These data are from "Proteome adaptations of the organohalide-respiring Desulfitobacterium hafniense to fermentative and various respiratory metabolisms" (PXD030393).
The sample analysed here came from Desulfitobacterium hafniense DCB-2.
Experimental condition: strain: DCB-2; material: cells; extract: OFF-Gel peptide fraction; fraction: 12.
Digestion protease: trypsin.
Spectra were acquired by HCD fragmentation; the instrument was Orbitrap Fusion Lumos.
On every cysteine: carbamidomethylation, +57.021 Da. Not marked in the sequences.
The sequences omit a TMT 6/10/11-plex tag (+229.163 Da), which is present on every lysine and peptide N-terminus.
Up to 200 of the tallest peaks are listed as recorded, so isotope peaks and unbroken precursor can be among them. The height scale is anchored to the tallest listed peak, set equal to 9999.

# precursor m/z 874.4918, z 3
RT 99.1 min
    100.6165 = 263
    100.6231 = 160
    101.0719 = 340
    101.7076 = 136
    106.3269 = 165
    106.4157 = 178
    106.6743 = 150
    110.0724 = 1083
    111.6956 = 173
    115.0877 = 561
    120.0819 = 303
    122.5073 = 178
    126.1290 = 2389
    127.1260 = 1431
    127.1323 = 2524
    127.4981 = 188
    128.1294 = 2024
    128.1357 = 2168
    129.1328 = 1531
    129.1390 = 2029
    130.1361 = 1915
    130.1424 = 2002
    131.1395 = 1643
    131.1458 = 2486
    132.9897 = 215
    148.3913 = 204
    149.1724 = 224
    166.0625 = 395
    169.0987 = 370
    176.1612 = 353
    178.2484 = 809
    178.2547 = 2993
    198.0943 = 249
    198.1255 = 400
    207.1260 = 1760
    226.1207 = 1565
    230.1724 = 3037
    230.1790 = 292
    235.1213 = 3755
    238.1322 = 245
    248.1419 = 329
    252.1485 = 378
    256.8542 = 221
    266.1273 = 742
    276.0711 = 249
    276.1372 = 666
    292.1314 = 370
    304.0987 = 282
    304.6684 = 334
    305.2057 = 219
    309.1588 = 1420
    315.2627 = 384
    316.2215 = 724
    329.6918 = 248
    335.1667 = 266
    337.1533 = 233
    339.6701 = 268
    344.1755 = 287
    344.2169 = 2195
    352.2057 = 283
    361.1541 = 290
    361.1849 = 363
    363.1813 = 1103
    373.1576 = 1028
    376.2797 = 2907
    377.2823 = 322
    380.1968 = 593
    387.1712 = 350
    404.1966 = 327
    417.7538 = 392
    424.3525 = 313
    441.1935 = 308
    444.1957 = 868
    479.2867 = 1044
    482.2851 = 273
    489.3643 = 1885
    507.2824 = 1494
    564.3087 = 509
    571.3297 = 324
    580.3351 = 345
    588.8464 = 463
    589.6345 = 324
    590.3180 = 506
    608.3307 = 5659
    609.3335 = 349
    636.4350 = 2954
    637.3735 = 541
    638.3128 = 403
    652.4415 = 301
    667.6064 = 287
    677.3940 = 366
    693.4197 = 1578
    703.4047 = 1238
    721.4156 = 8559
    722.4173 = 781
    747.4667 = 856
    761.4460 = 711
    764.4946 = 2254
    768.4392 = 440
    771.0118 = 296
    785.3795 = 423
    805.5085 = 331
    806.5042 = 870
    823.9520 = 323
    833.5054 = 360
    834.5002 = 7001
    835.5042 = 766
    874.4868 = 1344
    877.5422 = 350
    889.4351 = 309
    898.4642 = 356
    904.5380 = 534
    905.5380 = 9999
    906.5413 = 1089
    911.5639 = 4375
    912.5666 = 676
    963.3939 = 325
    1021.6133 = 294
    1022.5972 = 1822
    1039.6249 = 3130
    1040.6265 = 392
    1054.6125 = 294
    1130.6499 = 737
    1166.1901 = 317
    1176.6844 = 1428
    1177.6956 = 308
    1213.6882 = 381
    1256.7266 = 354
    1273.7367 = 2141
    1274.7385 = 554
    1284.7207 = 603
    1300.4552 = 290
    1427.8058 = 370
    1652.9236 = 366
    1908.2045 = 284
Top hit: NYTIIAPQM(+15.99)APHQFQFLK
Certainty: very high, 99%
Also possible: none found
Modified residues: oxidation on M9; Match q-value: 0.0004; From protein: CoA-substrate-specific enzyme activase (Dhaf_2933, B8FYN3); Position in protein: 1011-1028; Precursor neutral mass: 2620.454 Da; Order taken from the database: P7-Q8, M9-A10
Peaks accounted for:
m/z 905.5380: b6
m/z 721.4156: b4
m/z 834.5002: b5
m/z 608.3307: b3
m/z 911.5639: y5
m/z 235.1213: internal PH
m/z 1039.6249: y6
m/z 230.1724: whole tag
m/z 636.4350: y3
m/z 376.2797: y1
m/z 127.1323: reporter ion
m/z 131.1458: reporter ion
m/z 126.1290: reporter ion
m/z 764.4946: y4
m/z 344.2169: b1
m/z 128.1357: reporter ion
m/z 1273.7367: y8
m/z 129.1390: reporter ion
m/z 128.1294: reporter ion
m/z 130.1424: reporter ion
m/z 130.1361: reporter ion
m/z 489.3643: y2
m/z 1022.5972: y6-NH3
m/z 207.1260: internal PH-CO
m/z 131.1395: reporter ion
m/z 693.4197: a4
m/z 226.1207: internal PQ
m/z 129.1328: reporter ion
m/z 507.2824: b2
m/z 127.1260: reporter ion
m/z 1176.6844: y7
m/z 874.4868: precursor+++
m/z 703.4047: b4-H2O
m/z 363.1813: internal PHQ
m/z 906.5413: b6 isotope
m/z 110.0724: H immonium
m/z 479.2867: a2
m/z 373.1576: internal PQM(+15.99)
m/z 806.5042: a5
m/z 444.1957: internal APQM(+15.99)
m/z 747.4667: y4-NH3
m/z 722.4173: b4 isotope
m/z 835.5042: b5 isotope
m/z 266.1273: internal HQ
m/z 1130.6499: b8
m/z 316.2215: a1
m/z 912.5666: y5 isotope
m/z 276.1372: internal QF
m/z 1284.7207: b10-CH4SO
m/z 1274.7385: y8 isotope
m/z 637.3735: y8++
m/z 590.3180: b3-H2O
m/z 588.8464: y7++
m/z 785.3795: internal PHQFQF
m/z 638.3128: internal PHQFQ
m/z 198.1255: internal PQ-CO
m/z 1040.6265: y6 isotope
m/z 1213.6882: b9-CH4SO
m/z 1427.8058: y10-CH4SO
m/z 169.0987: internal AP
m/z 1652.9236: y12-CH4SO
m/z 877.5422: a6
m/z 609.3335: b3 isotope
m/z 580.3351: a3
m/z 101.0719: Q immonium
m/z 248.1419: internal QF-CO
m/z 404.1966: internal QFQ
m/z 377.2823: y1 isotope
m/z 1177.6956: y7 isotope
m/z 120.0819: F immonium
m/z 238.1322: internal HQ-CO